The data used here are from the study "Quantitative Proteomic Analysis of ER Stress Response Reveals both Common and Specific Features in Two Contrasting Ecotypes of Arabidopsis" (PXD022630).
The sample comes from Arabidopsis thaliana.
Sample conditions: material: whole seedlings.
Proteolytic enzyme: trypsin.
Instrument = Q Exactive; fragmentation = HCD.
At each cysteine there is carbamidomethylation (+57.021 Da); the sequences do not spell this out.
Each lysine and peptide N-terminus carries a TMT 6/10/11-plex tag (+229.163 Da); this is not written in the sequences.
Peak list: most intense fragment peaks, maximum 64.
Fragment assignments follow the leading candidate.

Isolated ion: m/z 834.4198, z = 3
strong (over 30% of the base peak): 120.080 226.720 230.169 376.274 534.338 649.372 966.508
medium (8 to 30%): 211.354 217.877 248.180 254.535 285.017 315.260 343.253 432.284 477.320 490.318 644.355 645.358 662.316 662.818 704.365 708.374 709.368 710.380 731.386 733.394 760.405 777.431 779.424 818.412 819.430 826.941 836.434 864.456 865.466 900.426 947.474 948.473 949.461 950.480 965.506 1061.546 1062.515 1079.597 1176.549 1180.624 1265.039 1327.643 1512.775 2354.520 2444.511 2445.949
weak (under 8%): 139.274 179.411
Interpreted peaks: 376.27 is y1 +K, 477.32 is y2 +T, 534.34 is y3 +G, 649.37 is y4 +D, 777.43 is y5 +Q, 864.46 is y6 +S, 965.51 is y7 +T, 644.36 is b6, 731.39 is b7 +S, 818.41 is b8 +S, 947.47 is b9 +E, 760.41 is y5-NH3, 948.47 is y7-NH3, 949.46 is y17-NH3++, 120.08 is imm F, 230.17 is cleaved tag
Candidate: AATGGGSSEGGNFTITSQDGTK (99%)
Precursor mass error: -2.9 ppm | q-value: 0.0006 | Observed mass: 2500.238 Da